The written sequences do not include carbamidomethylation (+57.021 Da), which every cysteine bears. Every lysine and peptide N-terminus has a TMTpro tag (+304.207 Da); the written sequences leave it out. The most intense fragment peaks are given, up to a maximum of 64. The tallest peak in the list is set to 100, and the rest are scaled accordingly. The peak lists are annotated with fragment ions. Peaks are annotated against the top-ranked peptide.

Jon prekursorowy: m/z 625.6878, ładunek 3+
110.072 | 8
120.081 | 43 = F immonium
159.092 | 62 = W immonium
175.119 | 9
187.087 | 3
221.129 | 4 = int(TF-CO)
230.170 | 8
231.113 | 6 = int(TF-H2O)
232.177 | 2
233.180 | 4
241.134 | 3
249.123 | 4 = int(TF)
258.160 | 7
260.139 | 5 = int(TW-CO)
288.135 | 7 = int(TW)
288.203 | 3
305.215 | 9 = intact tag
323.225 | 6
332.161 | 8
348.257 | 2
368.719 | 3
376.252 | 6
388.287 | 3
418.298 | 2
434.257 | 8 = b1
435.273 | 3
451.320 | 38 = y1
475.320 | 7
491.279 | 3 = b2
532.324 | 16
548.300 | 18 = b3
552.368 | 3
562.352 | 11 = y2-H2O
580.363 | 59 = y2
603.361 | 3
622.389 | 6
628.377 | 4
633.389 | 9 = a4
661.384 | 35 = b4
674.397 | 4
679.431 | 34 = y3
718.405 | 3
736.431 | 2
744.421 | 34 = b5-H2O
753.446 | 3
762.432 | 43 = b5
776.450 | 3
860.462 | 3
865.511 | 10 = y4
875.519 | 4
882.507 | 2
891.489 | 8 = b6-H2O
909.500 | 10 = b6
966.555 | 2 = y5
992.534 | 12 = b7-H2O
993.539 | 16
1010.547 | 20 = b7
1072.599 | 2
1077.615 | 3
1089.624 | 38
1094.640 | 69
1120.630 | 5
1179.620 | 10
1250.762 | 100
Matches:
* EGGITFTWVEK [firm]
Modifications: only the fixed ones
Calculated mass: 1874.0435 Da
From protein: Signal transducer and activator of transcription (STAT3, A0A9F2QXE1)
Protein's organism: Python bivittatus

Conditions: Material from Python bivittatus was analysed. Recorded for this sample: material: heart ventricle tissue; mixed: pooled feeding timepoints (TMT multiplex). Cleaved with trypsin. Measured on Q Exactive HF-X. Peaks come from MaxQuant's processed lists, in which most multiply charged fragments are given as 1+.